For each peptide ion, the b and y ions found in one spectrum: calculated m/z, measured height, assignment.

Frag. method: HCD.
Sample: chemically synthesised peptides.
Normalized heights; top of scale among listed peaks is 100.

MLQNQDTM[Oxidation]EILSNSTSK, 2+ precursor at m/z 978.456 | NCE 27
147.113 | 4 "y1"; 234.145 | 7 "y2"; 245.132 | 20 "b2"; 335.193 | 14 "y3"; 373.190 | 40 "b3"; 422.225 | 26 "y4"; 487.233 | 20 "b4"; 536.267 | 25 "y5"; 615.292 | 15 "b5"; 623.299 | 100 "y6"
730.319 | 12 "b6"; 736.384 | 85 "y7"; 792.365 | 6 "y14^2"; 849.468 | 30 "y8"; 856.394 | 31 "y15^2"; 912.936 | 13 "y16^2"; 1107.445 | 6 "b9"; 1125.546 | 21 "y10"; 1220.529 | 13 "b10"; 1226.593 | 45 "y11"
1333.613 | 5 "b11"; 1341.620 | 55 "y12"; 1469.679 | 19 "y13"; 1583.722 | 51 "y14"; 1711.780 | 6 "y15"

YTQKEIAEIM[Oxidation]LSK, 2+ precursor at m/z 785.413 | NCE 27
147.113 | 11 "y1"; 234.145 | 34 "y2"; 265.118 | 6 "b2"; 347.229 | 12 "y3"; 393.177 | 12 "b3"; 494.264 | 30 "y4"; 521.272 | 26 "b4"; 538.785 | 7 "b9^2"; 589.328 | 27 "y10^2"; 607.348 | 26 "y5"
612.302 | 8 "b10^2"; 650.314 | 57 "b5"; 653.358 | 43 "y11^2"; 703.882 | 33 "y12^2"; 736.391 | 34 "y6"; 763.398 | 69 "b6"; 807.428 | 93 "y7"; 834.436 | 25 "b7"; 920.512 | 84 "y8"; 963.478 | 14 "b8"
1049.555 | 100 "y9"; 1076.562 | 11 "b9"; 1177.650 | 50 "y10"; 1223.598 | 9 "b10"; 1305.708 | 11 "y11"

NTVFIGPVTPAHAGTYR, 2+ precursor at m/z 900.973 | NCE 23
175.119 | 2 "y1"; 216.098 | 6 "b2"; 315.166 | 26 "b3"; 462.235 | 36 "b4"; 496.251 | 2 "y4"; 567.289 | 4 "y5"; 575.319 | 18 "b5"; 585.307 | 11 "y11^2"; 613.817 | 26 "y12^2"; 632.340 | 10 "b6"
670.359 | 16 "y13^2"; 704.347 | 2 "y6"; 743.894 | 34 "y14^2"; 793.428 | 15 "y15^2"; 872.437 | 28 "y8"; 929.509 | 5 "b9"; 973.485 | 13 "y9"; 1169.606 | 57 "y11"; 1226.628 | 100 "y12"; 1234.658 | 2 "b12"
1305.695 | 2 "b13"; 1339.712 | 23 "y13"; 1486.780 | 16 "y14"; 1626.828 | 1 "b16"

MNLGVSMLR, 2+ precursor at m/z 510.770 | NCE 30
175.119 | 12 "y1"; 246.091 | 66 "b2"; 288.203 | 7 "y2"; 359.175 | 8 "b3"; 506.276 | 52 "y4"; 605.344 | 24 "y5"; 662.365 | 100 "y6"; 775.449 | 67 "y7"; 889.492 | 27 "y8"

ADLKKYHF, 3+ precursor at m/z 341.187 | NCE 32
166.086 | 41 "y1"; 187.071 | 11 "b2"; 303.145 | 100 "y2"; 361.703 | 14 "y5^2"; 418.245 | 16 "y6^2"; 466.208 | 31 "y3"; 475.758 | 9 "y7^2"; 594.303 | 45 "y4"; 722.398 | 39 "y5"

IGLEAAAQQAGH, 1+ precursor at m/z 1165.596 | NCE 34
156.077 | 100 "y1"; 171.113 | 29 "b2"; 213.098 | 89 "y2"; 284.135 | 81 "y3"; 284.197 | 19 "b3"; 412.194 | 52 "y4"; 413.239 | 27 "b4"; 484.277 | 33 "b5"; 540.253 | 40 "y5"; 555.314 | 56 "b6"
611.290 | 92 "y6"; 626.351 | 50 "b7"; 682.327 | 48 "y7"; 753.364 | 38 "y8"; 754.409 | 37 "b8"; 882.468 | 24 "b9"; 953.505 | 12 "b10"; 995.490 | 6 "y10"; 1010.527 | 5 "b11"; 1052.512 | 8 "y11"

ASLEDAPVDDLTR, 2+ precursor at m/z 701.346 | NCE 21
159.076 | 3 "b2"; 175.119 | 4 "y1"; 272.160 | 9 "b3"; 276.167 | 4 "y2"; 389.251 | 3 "y3"; 401.203 | 22 "b4"; 408.217 | 3 "y7^2"; 443.735 | 1 "y8^2"; 501.249 | 1 "y9^2"; 504.278 | 4 "y4"
516.230 | 19 "b5"; 565.770 | 5 "y10^2"; 587.267 | 39 "b6"; 619.305 | 8 "y5"; 622.312 | 29 "y11^2"; 665.828 | 4 "y12^2"; 684.320 | 1 "b7"; 718.373 | 3 "y6"; 783.388 | 2 "b8"; 815.426 | 100 "y7"
886.463 | 20 "y8"; 898.415 | 1 "b9"; 1001.490 | 30 "y9"; 1013.442 | 1 "b10"; 1126.526 | 1 "b11"; 1130.532 | 15 "y10"; 1227.574 | 1 "b12"; 1243.616 | 2 "y11"

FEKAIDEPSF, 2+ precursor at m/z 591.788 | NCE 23
166.086 | 36 "y1"; 253.118 | 16 "y2"; 277.118 | 23 "b2"; 350.171 | 100 "y3"; 405.213 | 5 "b3"; 417.206 | 5 "b7^2"; 465.732 | 35 "b8^2"; 476.250 | 10 "b4"; 479.214 | 10 "y4"; 509.248 | 22 "b9^2"
518.253 | 1 "y9^2"; 589.334 | 40 "b5"; 594.241 | 12 "y5"; 704.361 | 25 "b6"; 707.325 | 5 "y6"; 778.362 | 6 "y7"; 833.404 | 90 "b7"; 906.457 | 27 "y8"; 930.457 | 4 "b8"; 1017.489 | 38 "b9"
1035.499 | 6 "y9"

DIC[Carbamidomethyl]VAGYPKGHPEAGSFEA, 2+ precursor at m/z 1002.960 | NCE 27
229.118 | 13 "b2"; 366.166 | 6 "y3"; 389.149 | 100 "b3"; 488.217 | 40 "b4"; 531.258 | 9 "b10^2"; 559.254 | 25 "b5"; 581.257 | 9 "y6"; 616.276 | 33 "b6"; 712.835 | 14 "b13^2"; 723.836 | 9 "y14^2"
748.354 | 20 "b14^2"; 759.355 | 9 "y15^2"; 776.864 | 19 "b15^2"; 779.339 | 27 "b7"; 807.352 | 69 "y8"; 808.889 | 8 "y16^2"; 820.380 | 34 "b16^2"; 888.904 | 46 "y17^2"; 893.914 | 23 "b17^2"; 945.446 | 18 "y18^2"
958.436 | 95 "b18^2"; 1001.432 | 13 "y10"; 1198.567 | 53 "b11"; 1226.580 | 76 "y12"; 1424.663 | 9 "b13"; 1446.665 | 24 "y14"; 1517.702 | 16 "y15"

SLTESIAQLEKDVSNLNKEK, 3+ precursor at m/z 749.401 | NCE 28
147.113 | 4 "y1"; 201.123 | 40 "b2"; 276.155 | 2 "y2"; 302.171 | 12 "b3"; 404.250 | 2 "y3"; 416.730 | 3 "y7^2"; 431.214 | 3 "b4"; 466.264 | 3 "y8^2"; 518.293 | 2 "y4"; 587.825 | 3 "y10^2"
652.346 | 3 "y11^2"; 658.341 | 4 "b12^2"; 708.888 | 3 "y12^2"; 745.420 | 2 "y6"; 772.918 | 9 "y13^2"; 808.436 | 34 "y14^2"; 830.425 | 5 "b8"; 832.452 | 10 "y7"; 864.978 | 17 "y15^2"; 908.494 | 49 "y16^2"
931.521 | 3 "y8"; 973.015 | 33 "y17^2"; 1023.539 | 100 "y18^2"; 1046.548 | 3 "y9"

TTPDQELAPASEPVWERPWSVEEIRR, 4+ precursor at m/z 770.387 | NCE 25
203.103 | 19 "b2"; 222.656 | 1 "y3^2"; 287.177 | 1 "y4^2"; 415.182 | 1 "b4"; 443.246 | 1 "y10^3"; 444.304 | 1 "y3"; 543.241 | 1 "b5"; 586.315 | 1 "y9^2"; 613.660 | 10 "y14^3"; 656.674 | 1 "y15^3"
664.365 | 1 "y10^2"; 672.284 | 3 "b6"; 685.685 | 2 "y16^3"; 709.364 | 4 "y17^3"; 741.715 | 100 "y18^3"; 765.394 | 48 "y19^3"; 785.368 | 2 "b7"; 803.089 | 21 "y20^3"; 821.926 | 1 "y12^2"; 846.103 | 11 "y21^3"
856.405 | 2 "b8"; 888.789 | 7 "y22^3"; 919.987 | 4 "y14^2"; 927.131 | 5 "y23^3"; 959.482 | 23 "y24^3"; 1028.024 | 1 "y16^2"; 1063.542 | 1 "y17^2"; 1112.069 | 4 "y18^2"; 1147.587 | 1 "y19^2"

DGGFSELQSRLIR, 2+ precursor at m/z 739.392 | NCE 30
173.056 | 1 "b2"; 175.119 | 14 "y1"; 230.077 | 4 "b3"; 288.203 | 1 "y2"; 377.146 | 1 "b4"; 401.287 | 3 "y3"; 443.285 | 7 "y7^2"; 464.178 | 1 "b5"; 507.806 | 1 "y8^2"; 539.252 | 1 "b10^2"
551.322 | 1 "y9^2"; 557.388 | 1 "y4"; 593.220 | 1 "b6"; 595.794 | 1 "b11^2"; 624.857 | 1 "y10^2"; 644.420 | 1 "y5"; 652.336 | 1 "b12^2"; 653.367 | 1 "y11^2"; 681.878 | 100 "y12^2"; 706.304 | 1 "b7"
772.479 | 1 "y6"; 834.363 | 1 "b8"; 885.563 | 1 "y7"; 1077.496 | 2 "b10"; 1101.637 | 1 "y9"; 1190.580 | 2 "b11"; 1303.664 | 6 "b12"

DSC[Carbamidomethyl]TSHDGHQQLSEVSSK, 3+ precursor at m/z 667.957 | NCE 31
147.113 | 40 "y1"; 203.066 | 26 "b2"; 234.145 | 34 "y2"; 321.177 | 53 "y3"; 363.097 | 13 "b3"; 420.245 | 38 "y4"; 499.175 | 18 "b9^2"; 503.264 | 5 "y9^2"; 549.288 | 15 "y5"; 563.204 | 47 "b10^2"
600.304 | 30 "y11^2"; 627.234 | 71 "b11^2"; 636.320 | 73 "y6"; 657.818 | 31 "y12^2"; 683.776 | 29 "b12^2"; 688.236 | 9 "b6"; 726.347 | 49 "y13^2"; 749.404 | 61 "y7"; 769.863 | 74 "y14^2"; 791.813 | 42 "b14^2"
803.262 | 22 "b7"; 820.387 | 100 "y15^2"; 841.347 | 17 "b15^2"; 877.463 | 46 "y8"; 900.402 | 39 "y16^2"; 997.343 | 36 "b9"; 1005.521 | 25 "y9"; 1199.601 | 8 "y11"; 1314.628 | 8 "y12"